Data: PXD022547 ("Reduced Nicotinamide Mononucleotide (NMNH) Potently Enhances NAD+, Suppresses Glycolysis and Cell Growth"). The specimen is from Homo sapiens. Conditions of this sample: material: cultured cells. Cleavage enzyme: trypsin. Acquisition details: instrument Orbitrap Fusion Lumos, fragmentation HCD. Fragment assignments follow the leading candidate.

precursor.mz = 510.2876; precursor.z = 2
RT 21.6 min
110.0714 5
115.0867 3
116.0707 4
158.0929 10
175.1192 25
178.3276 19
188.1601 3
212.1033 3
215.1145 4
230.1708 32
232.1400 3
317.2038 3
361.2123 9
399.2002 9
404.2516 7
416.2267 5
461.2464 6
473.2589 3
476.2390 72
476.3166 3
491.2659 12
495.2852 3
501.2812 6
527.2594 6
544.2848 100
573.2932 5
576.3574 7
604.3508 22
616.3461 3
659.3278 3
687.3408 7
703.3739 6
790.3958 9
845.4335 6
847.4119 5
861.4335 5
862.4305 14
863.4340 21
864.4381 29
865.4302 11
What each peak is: 175.1192: y(1), 232.1400: y(2), 416.2267: y(4), 616.3461: y(6), 703.3739: y(7), 317.2038: b(1), 491.2659: b(3), 604.3508: b(4), 158.0929: y(1)-NH3, 215.1145: y(2)-NH3, 399.2002: y(4)-NH3, 473.2589: b(3)-H2O, 576.3574: a(4), 501.2812: precursor-H2O²⁺, 230.1708: tag ion
Proposed peptide: [+229.1629]-SSSLPSGR 99%
Mods: a TMT 6/10/11-plex tag on the N-terminus
Molecular formula: C39[13C]4H75N12[15N]O15
Explained intensity: 29%
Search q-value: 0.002
Protein match: Zinc finger protein 592 (ZNF592, Q92610)
Protein positions: 955-962
Measured neutral mass: 1018.561 Da
Residues the ladder does not order: P5-S6